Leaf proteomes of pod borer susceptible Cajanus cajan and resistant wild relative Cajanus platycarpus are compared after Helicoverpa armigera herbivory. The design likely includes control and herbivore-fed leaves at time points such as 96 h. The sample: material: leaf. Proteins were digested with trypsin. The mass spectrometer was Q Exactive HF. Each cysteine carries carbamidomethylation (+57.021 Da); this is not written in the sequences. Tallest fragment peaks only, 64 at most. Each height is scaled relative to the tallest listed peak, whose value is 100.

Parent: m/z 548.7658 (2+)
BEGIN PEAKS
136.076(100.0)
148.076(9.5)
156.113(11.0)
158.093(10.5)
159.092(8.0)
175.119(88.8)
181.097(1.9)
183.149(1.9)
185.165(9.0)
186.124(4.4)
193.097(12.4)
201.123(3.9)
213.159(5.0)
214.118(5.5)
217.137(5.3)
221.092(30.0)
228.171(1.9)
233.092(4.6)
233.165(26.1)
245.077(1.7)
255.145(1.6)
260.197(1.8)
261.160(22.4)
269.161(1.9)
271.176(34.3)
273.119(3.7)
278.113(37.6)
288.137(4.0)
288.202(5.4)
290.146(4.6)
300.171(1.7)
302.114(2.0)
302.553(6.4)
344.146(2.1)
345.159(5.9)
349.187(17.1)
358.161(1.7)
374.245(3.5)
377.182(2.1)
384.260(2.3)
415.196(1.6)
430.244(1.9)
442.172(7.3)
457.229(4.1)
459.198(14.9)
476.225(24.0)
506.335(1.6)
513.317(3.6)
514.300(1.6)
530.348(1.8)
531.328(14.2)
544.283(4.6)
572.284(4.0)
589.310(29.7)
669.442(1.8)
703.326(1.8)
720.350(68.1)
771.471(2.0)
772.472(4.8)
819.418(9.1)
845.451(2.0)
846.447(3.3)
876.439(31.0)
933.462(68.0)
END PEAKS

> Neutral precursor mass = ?
Result 1095.517 Da; calc: (m/z − 1.00728) × 2.

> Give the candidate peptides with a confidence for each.
YGGVMLWDR
Conf.: good, 85%
Not ruled out: YGGVMIWDR - speculative, 10%
These differ only by I and L, which have the same mass.

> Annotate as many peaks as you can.
immonium Y (136.076); y1-NH3+ (158.093); immonium W (159.092); y1+ (175.119); a2+ (193.097); internal GGV (214.118); b2+ (221.092); y2-NH3+ (273.119); b3+ (278.113); internal GVM (288.137); y2+ (290.146); internal LW (300.171); internal WD (302.114); internal GGVM (345.159); a4+ (349.187); b4+ (377.182); internal LWD (415.196); y3-NH3+ (459.198); y3+ (476.225); y4-NH3+ (572.284); y4+ (589.310); y5-NH3+ (703.326); y5+ (720.350); y6+ (819.418); y7+ (876.439); y8+ (933.462)